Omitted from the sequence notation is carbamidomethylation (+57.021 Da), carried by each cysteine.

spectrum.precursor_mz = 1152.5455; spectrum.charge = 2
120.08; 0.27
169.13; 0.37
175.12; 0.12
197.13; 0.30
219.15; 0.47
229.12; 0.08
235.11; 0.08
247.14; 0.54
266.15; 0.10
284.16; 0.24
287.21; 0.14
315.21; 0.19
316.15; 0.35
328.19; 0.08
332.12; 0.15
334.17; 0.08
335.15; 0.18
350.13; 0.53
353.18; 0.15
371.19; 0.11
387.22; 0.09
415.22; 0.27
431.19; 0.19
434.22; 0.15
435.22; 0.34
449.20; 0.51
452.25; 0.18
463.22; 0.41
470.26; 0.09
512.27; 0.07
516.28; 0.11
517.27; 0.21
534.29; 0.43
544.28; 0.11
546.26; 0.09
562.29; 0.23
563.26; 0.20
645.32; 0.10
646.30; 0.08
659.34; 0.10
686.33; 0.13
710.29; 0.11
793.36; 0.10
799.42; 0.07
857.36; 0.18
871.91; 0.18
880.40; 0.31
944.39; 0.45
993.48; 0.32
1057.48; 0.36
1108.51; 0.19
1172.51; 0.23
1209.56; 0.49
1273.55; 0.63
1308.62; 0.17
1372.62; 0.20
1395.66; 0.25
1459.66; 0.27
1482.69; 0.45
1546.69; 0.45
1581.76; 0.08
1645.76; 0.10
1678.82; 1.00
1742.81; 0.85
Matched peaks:
y1 +R: 175.12
y2 +C: 335.15
y3 +V: 434.22
y4 +E: 563.26
y5 +M(+15.99): 710.29
y6 +F: 857.36
y7 +S: 944.39
y8 +L: 1057.48
y9 +D: 1172.51
y10 +T: 1273.55
y11 +V: 1372.62
y12 +S: 1459.66
y13 +S: 1546.69
y14 +V: 1645.76
y15 +P: 1742.81
y15(2+): 871.91
b2 +VF: 247.14
b3 +S: 334.17
b4 +D: 449.20
b5 +L: 562.29
b6 +P: 659.34
y5-CH4SO: 646.30
y6-CH4SO: 793.36
y7-CH4SO: 880.40
y8-CH4SO: 993.48
y9-CH4SO: 1108.51
y10-CH4SO: 1209.56
y11-CH4SO: 1308.62
y12-CH4SO: 1395.66
y13-CH4SO: 1482.69
y14-CH4SO: 1581.76
y15-CH4SO: 1678.82
b4-H2O: 431.19
b5-H2O: 544.28
a2: 219.15
a5: 534.29
internal PV-CO: 169.13
internal PV: 197.13
internal DL: 229.12
internal FS: 235.11
internal PVS-H2O: 266.15
internal PVS: 284.16
internal SDL: 316.15
internal FSD-H2O: 332.12
internal FSD: 350.13
internal PVSS: 371.19
internal FSDL: 463.22
internal PVSSV: 470.26
imm F: 120.08
Assignment: VFSDLPVSSVTDLSFM(+15.99)EVCR, 99%
Precursor neutral mass: 2303.076 Da
Residues whose order the peaks leave open: V1-F2

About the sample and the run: For digestion, trypsin was used. How were the spectra acquired? On Q Exactive Plus, using HCD.